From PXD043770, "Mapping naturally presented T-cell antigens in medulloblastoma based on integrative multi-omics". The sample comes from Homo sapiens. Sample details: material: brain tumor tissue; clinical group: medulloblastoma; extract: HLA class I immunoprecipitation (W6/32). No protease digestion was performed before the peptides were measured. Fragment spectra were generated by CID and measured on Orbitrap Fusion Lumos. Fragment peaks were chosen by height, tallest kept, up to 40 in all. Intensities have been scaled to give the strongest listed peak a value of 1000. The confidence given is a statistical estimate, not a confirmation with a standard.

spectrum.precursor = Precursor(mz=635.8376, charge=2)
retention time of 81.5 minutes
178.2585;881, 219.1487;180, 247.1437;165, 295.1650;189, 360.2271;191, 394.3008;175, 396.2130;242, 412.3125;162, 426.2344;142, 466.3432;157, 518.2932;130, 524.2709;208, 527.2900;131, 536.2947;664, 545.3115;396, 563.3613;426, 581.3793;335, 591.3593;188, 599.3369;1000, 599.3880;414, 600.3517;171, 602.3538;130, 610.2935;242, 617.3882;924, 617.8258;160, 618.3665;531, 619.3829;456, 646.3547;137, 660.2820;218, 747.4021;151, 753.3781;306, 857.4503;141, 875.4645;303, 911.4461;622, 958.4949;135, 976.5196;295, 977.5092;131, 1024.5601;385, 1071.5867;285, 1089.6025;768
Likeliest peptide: VFIGTGATGATLY (secure, 99%)
Molecular formula: C59H91N13O18 | Monoisotopic mass: 1269.6605 Da | Bonds covered: 8 of 12 | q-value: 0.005 | From protein: Cytochrome c oxidase subunit NDUFA4 (NDUFA4, O00483) | Position in protein: 20-32 | Protein's organism: Homo sapiens | Residues the ladder does not order: V1-F2, G4-T5, G6-A7, G9-A10
Peak identities:
mz,ion
295.17,y2
396.21,y3
524.27,y5
753.38,y8
911.45,y10
247.14,b2
360.23,b3
518.29,b5
646.35,b7
747.40,b8
875.46,b10
1089.60,b12
857.45,b10-H2O
958.49,b11-H2O
1071.59,b12-H2O
219.15,a2